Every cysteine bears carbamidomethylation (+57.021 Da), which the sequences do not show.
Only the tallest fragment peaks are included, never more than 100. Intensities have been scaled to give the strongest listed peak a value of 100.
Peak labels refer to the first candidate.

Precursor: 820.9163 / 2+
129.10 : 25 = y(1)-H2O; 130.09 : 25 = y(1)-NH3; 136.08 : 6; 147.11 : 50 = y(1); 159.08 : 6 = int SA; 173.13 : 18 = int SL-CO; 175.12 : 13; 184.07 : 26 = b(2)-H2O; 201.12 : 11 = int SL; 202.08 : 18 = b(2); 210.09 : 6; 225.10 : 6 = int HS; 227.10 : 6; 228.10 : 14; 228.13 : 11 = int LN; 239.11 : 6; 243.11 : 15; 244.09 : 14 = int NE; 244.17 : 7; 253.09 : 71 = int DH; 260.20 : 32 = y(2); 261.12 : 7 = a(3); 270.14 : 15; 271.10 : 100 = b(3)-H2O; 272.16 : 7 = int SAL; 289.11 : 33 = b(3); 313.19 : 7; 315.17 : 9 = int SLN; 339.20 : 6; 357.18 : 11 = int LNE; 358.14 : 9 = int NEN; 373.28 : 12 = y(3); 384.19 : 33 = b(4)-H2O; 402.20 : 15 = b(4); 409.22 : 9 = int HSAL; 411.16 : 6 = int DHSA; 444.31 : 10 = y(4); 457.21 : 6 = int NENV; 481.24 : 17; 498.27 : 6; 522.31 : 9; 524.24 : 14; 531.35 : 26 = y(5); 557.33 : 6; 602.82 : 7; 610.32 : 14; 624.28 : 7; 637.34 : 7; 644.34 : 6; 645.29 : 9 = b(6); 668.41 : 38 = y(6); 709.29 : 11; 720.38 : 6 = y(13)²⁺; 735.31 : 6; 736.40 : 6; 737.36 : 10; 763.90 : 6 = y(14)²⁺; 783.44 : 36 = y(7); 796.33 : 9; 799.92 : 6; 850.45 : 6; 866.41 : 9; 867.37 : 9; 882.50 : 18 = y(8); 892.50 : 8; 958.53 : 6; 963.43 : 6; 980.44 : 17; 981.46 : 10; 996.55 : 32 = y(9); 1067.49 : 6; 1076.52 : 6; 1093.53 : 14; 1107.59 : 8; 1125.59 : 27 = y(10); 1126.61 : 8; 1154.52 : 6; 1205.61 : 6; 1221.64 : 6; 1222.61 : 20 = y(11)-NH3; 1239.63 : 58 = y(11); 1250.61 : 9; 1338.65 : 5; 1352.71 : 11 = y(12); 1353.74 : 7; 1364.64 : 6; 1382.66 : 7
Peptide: (+43.01)-ASSLNENVDHSALLK
Match probability: 0.99
Competing matches: none in contention
Modifications: carbamylation on the N-terminus; Theoretical neutral mass: 1639.8166 Da; Error: +0.9 ppm; Intensity explained: 68%; Bond coverage: 14 of 14; Source protein: Neurabin-2 (PPP1R9B, Q96SB3); Position in protein: 98-112; Precursor neutral mass: 1639.818 Da; Order not shown by the fragments: none

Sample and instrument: The sample is from Homo sapiens. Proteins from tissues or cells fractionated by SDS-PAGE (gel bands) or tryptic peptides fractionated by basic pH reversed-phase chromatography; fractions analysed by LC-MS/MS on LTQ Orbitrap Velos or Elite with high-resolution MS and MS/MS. Experimental condition: clinical group: histologically normal; time: adult; material: monocytes; extract: basic reversed-phase peptide fractionation; method: basic reversed-phase fractionation, LTQ Orbitrap Elite; fraction: 16. Digestion enzyme: trypsin. For these spectra the fragmentation method was HCD.